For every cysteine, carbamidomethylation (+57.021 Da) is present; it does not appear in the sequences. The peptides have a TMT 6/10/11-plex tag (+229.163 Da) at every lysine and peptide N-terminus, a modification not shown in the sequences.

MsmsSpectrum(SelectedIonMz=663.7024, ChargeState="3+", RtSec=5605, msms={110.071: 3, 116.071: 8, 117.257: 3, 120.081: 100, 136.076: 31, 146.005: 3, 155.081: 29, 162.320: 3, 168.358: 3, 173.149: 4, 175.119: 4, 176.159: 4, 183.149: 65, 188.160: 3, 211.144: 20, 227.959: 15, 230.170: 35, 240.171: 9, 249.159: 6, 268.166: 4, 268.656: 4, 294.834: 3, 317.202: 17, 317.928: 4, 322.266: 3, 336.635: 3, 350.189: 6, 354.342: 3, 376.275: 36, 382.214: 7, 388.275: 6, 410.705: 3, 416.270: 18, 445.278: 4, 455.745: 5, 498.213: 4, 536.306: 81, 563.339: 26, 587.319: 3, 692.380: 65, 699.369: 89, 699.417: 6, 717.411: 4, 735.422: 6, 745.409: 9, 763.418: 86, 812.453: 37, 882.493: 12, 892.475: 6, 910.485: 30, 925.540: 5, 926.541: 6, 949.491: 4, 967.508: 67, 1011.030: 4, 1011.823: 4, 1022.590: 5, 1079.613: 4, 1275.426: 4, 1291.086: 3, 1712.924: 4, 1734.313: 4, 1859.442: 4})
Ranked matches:
* SVFEAFGPILYCK - 0.99
Modifications: only the fixed ones
Theoretical neutral mass: 1988.0847 Da
Bonds covered: 12 of 12
Taxon: Drosophila melanogaster
Observed mass: 1988.085 Da
Order taken from the database: none
Explained peaks:
  376.275 y1
  536.306 y2
  268.656 y2++
  699.369 y3
  350.189 y3++
  812.453 y4
  925.540 y5
  1022.590 y6
  1079.613 y7
  317.202 b1
  416.270 b2
  563.339 b3
  692.380 b4
  763.418 b5
  910.485 b6
  967.508 b7
  745.409 b5-H2O
  892.475 b6-H2O
  949.491 b7-H2O
  388.275 a2
  735.422 a5
  882.493 a6
  155.081 int. GP
  183.149 int. PI-CO
  211.144 int. PI
  268.166 int. GPI
  120.081 imm F
  136.076 imm Y
  230.170 tag ion
  926.541 y5 M+1

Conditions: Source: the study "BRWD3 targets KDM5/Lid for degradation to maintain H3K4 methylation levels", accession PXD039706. Origin (species): Drosophila melanogaster. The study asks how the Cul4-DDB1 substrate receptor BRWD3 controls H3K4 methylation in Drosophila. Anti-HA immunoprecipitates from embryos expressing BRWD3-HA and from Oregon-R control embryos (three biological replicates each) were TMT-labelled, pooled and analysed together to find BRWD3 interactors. Proteins were subjected to digestion with trypsin. MS2 spectra: HCD, acquired on Orbitrap Fusion.